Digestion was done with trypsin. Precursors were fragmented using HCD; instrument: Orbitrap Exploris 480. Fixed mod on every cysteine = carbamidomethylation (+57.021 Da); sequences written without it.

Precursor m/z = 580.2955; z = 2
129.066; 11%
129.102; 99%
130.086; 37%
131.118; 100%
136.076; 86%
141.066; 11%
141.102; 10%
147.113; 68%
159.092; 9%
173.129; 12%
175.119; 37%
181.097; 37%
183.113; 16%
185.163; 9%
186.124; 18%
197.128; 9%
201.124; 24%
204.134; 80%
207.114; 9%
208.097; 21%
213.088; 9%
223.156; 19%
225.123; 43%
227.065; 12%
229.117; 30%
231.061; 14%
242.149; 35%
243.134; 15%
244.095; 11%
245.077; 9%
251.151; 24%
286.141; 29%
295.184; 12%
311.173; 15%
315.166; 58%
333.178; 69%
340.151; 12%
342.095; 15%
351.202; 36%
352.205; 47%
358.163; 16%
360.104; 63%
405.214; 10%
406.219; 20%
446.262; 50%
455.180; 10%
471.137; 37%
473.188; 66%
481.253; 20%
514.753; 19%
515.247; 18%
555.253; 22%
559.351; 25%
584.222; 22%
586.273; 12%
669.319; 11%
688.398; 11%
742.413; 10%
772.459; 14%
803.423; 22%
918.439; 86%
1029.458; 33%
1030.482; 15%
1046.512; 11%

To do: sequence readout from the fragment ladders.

The precursor ion at m/z 580.2955 carries charge 2+, so its neutral mass is 1158.576 Da.

y series, reading in from the C-terminus, initial value water plus a proton (19.018):
y1 147.113: +128.095 = K
y2 204.134: +57.021 = G
y3 333.178: +129.044 = E
y4 446.262: +113.084 = L/I
y5 559.351: +113.089 = L/I
y6 688.398: +129.047 = E
y7 803.423: +115.025 = D
y8 918.439: +115.016 = D
y9 1046.512: +128.073 = Q
Spacing between the final y ion and MH+: 113.07 = L/I

Assigned peptide LQDDELIEGK, theoretical mass 1158.577 Da. The ladders do not distinguish L from I.

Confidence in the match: 99%
Explained peaks: 129.102 = y1-H2O; 130.086 = y1-NH3; 147.113 = y1; 186.124 = y2-H2O; 204.134 = y2; 225.123 = b2-NH3; 242.149 = b2; 315.166 = y3-H2O; 333.178 = y3; 340.151 = b3-NH3; 342.095 = int. DDE-H2O; 358.163 = int. DEL; 360.104 = int. DDE; 446.262 = y4; 455.180 = b4-NH3; 473.188 = int. DDEL; 514.753 = y9-H2O^2+; 515.247 = y9-NH3^2+; 559.351 = y5; 584.222 = b5-NH3; 688.398 = y6; 803.423 = y7; 918.439 = y8; 1029.458 = y9-NH3; 1046.512 = y9